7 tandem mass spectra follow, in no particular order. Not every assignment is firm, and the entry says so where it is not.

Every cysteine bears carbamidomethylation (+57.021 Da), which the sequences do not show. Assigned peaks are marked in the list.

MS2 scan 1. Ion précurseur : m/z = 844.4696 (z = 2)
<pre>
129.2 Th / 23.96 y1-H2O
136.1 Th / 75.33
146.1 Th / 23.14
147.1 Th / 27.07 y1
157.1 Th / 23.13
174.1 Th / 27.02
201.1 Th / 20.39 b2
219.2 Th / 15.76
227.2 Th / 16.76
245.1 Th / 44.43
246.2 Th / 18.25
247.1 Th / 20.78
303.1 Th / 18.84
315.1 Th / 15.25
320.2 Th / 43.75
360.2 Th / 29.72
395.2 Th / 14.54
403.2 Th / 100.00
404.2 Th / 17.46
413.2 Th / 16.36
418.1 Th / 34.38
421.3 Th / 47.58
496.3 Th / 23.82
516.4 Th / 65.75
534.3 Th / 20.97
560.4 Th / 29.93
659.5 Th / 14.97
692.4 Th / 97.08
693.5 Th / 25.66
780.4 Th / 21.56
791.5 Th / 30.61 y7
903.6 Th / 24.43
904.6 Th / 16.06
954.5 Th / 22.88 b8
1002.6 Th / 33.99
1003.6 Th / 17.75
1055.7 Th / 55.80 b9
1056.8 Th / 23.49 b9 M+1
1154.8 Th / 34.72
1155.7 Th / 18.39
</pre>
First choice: EALKRWLGTCVNLK
Certainty: 0.90

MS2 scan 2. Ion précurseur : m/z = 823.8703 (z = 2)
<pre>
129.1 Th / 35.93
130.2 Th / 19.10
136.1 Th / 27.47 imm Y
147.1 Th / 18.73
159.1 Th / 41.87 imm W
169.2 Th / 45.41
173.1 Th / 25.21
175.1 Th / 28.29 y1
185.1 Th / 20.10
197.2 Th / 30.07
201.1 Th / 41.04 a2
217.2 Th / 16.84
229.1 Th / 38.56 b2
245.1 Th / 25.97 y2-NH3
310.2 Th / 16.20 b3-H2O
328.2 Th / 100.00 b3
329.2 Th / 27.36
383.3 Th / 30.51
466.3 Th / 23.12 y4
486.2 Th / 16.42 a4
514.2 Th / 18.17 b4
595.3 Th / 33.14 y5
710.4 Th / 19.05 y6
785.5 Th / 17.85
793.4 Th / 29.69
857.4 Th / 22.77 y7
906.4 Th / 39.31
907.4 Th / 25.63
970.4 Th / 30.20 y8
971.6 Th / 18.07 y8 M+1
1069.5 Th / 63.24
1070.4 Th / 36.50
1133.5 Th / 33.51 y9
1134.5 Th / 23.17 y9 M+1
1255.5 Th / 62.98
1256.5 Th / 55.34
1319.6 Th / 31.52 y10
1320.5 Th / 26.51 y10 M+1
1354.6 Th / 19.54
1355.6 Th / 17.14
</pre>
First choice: MPVWYIM[+15.9949]DEFGSR
Certainty: 0.99

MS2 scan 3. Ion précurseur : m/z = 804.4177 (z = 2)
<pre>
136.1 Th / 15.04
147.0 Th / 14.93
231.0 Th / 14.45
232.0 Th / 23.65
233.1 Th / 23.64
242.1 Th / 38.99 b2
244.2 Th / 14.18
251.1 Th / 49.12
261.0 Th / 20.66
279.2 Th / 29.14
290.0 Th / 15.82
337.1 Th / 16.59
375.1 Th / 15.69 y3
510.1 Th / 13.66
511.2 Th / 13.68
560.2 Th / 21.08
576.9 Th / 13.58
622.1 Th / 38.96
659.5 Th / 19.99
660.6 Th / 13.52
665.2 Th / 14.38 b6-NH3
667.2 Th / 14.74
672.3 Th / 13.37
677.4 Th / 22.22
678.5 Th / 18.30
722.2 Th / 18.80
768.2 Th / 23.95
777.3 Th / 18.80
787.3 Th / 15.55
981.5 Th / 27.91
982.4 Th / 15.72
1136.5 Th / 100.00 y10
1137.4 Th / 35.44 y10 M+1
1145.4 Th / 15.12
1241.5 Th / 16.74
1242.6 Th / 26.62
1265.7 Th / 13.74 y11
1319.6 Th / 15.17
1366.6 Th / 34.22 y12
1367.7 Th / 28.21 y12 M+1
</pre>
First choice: LQTEPLSTSFEISR
Certainty: 0.90

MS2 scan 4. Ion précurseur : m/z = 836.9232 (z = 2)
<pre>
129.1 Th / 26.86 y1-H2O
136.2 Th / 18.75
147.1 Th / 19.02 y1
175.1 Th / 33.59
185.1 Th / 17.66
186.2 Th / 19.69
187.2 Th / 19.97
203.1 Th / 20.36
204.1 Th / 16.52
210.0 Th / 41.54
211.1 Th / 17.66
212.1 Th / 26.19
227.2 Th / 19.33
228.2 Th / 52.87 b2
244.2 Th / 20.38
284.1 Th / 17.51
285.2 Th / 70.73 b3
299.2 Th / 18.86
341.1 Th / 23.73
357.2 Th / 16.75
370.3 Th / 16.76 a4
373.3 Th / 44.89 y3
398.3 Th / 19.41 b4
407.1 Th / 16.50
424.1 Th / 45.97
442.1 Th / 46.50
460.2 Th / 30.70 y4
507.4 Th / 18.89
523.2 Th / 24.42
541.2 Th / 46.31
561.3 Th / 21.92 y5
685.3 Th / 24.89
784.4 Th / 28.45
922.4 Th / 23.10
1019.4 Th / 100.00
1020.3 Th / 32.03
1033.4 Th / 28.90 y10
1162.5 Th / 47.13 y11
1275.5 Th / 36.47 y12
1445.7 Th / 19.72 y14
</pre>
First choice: VQGLLENGDSVTSPEK
Certainty: 0.99

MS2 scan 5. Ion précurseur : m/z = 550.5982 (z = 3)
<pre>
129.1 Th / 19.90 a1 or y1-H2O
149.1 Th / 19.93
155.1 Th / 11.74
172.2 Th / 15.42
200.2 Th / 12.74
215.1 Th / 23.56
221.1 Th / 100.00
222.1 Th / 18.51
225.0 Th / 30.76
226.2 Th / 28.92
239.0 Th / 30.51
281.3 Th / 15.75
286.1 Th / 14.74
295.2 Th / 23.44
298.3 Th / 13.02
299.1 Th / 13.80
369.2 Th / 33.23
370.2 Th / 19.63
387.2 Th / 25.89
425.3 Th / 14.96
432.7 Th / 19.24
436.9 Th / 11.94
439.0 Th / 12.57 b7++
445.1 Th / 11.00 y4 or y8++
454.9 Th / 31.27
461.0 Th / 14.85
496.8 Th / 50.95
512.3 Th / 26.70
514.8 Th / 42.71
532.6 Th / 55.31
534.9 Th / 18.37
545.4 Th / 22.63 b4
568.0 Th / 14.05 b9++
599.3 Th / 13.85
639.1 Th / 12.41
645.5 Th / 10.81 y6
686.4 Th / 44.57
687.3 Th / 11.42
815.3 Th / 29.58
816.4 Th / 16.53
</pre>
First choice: RKMEESDEEAVQAK
Certainty: 0.90

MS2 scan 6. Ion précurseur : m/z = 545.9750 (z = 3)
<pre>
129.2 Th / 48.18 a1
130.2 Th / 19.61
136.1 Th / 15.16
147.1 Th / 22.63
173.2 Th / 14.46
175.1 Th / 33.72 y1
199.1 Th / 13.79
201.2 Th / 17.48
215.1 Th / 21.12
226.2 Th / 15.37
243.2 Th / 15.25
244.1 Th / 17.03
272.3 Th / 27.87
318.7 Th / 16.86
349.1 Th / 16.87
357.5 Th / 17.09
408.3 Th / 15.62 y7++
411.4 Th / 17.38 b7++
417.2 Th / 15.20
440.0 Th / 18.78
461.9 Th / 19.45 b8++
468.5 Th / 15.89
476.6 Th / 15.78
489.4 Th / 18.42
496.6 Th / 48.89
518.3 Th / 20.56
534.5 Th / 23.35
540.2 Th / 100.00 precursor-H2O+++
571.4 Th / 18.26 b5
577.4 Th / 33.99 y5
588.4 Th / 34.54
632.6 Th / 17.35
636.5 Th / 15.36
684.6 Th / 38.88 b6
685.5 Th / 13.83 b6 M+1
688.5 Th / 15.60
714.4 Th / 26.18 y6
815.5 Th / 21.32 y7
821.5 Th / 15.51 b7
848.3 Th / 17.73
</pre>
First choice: RAVMLLHTHTITSR
Certainty: 0.99

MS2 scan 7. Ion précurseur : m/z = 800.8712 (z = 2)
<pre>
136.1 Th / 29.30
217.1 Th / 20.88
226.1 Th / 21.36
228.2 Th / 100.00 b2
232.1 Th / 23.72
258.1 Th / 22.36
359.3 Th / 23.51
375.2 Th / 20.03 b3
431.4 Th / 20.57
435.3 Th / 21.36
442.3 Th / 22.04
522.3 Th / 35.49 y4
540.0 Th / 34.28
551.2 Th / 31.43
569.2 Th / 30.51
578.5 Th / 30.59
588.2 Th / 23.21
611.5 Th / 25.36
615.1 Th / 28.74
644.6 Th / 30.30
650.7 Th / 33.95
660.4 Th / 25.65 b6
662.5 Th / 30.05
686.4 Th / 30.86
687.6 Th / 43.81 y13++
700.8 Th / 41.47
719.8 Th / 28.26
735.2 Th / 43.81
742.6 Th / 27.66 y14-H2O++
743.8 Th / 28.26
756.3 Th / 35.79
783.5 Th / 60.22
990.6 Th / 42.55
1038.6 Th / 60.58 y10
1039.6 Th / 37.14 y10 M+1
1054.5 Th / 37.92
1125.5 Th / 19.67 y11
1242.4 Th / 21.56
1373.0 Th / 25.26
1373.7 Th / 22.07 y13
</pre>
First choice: VQM[+15.9949]TSPSSTGSPMFK
Certainty: 0.70
Runners-up: VQMTSPSSTGSPM[+15.9949]FK (0.20)
Same sequence; the site is what is uncertain.

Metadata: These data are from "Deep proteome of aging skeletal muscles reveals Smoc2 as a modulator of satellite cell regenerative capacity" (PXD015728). Source organism: Homo sapiens. Cleaved with trypsin. Tandem mass spectra were obtained on Orbitrap Fusion Lumos. The fragment scans are low resolution (about ±0.5 m/z).